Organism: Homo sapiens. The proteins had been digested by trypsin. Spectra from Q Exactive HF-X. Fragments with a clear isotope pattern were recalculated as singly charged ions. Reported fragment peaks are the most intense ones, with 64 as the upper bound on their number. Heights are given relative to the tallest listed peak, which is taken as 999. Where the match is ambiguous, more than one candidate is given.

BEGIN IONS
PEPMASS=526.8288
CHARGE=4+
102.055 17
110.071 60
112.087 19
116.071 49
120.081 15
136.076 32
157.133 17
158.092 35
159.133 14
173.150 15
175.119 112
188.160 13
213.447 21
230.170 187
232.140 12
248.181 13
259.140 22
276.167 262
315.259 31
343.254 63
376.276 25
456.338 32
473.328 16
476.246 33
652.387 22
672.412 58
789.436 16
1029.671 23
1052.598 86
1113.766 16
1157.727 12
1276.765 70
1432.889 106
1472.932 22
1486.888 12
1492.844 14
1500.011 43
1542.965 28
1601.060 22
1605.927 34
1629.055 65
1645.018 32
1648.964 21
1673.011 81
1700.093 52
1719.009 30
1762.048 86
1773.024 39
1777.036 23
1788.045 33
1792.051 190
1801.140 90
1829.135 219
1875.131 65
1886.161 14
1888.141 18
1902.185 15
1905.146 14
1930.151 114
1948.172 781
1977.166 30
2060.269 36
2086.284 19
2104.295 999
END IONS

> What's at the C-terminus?
Arginine, R.

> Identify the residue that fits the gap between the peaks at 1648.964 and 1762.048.
That is a gap of 113.084, so it matches leucine or isoleucine (L/I) (residue mass 113.084).

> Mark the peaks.
175.119 y1, 276.167 y2, 476.246 y4, 1432.889 y8, 1648.964 y10, 1762.048 y11, 343.254 b1, 456.338 b2, 672.412 b4, 1029.671 b5, 1500.011 b7, 1629.055 b8, 1700.093 b9, 1829.135 b10, 158.092 y1-NH3, 259.140 y2-NH3, 315.259 a1, 1601.060 a8, 1801.140 a10, 2104.295 precursor, 102.055 Imm-E, 112.087 Imm-R-NH3, 230.170 tag ion

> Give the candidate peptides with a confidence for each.
(+229.16)-ILTDK(+229.16)LK(+229.16)EAETR (confidence 0.99)

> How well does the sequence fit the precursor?
Error -0.5 ppm vs. calculated m/z 526.8291.

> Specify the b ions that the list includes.
b1, b2, b4, b5, b7, b8, b9 and b10.

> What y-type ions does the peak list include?
y1, y2, y4, y8, y10 and y11.